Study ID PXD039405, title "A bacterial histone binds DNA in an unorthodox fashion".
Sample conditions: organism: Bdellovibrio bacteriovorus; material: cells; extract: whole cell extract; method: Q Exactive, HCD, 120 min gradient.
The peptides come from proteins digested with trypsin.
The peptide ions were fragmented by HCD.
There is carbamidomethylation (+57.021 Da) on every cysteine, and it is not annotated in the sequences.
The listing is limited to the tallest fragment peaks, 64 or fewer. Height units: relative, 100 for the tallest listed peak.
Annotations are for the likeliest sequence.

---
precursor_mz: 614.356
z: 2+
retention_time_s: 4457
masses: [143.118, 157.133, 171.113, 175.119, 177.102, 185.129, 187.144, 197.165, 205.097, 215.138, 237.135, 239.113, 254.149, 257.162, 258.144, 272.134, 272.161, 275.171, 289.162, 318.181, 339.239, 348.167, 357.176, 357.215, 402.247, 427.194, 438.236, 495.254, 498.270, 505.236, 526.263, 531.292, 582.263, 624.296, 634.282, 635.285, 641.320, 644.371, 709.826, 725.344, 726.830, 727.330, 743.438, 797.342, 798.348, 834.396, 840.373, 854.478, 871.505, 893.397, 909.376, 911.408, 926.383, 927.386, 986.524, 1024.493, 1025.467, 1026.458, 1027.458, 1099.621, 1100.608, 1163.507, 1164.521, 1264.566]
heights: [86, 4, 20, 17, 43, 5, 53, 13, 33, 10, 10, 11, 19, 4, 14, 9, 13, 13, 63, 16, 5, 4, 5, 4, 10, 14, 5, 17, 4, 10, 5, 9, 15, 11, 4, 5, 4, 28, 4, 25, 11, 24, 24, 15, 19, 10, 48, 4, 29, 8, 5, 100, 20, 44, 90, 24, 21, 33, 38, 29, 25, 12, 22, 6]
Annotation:
- 175.119: y1
- 402.247: y3
- 531.292: y4
- 644.371: y5
- 743.438: y6
- 871.505: y7
- 986.524: y8
- 1099.621: y9
- 357.215: b3
- 854.478: y7-NH3
ID: KIDQVLENIR - good
Modified residues: none
Calculated monoisotopic mass: 1226.6983 Da
Share of listed intensity explained: 19%
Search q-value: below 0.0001
Protein's organism: Bdellovibrio bacteriovorus
Neutral mass: 1226.697 Da
Order taken from the database: N8-I9